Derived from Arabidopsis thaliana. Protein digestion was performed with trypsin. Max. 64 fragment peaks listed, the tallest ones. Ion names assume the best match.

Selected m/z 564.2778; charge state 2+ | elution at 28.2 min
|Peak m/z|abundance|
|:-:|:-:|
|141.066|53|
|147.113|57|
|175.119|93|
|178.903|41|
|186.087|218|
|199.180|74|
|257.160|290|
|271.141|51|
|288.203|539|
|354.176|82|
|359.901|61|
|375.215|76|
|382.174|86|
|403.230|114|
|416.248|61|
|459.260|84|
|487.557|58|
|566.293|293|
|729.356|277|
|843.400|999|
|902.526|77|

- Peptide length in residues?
  Number of residues: 10.

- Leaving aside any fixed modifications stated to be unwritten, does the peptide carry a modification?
  Negative.

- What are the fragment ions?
  843.400: y6 | 288.203: y2 | 566.293: y4 | 729.356: y5 | 186.087: b3 | 403.230: y3 | 175.119: y1 | 382.174: b5-NH3 | 271.141: int. GVN

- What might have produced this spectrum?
  AGGVNYYDIR
Estimated confidence: 0.99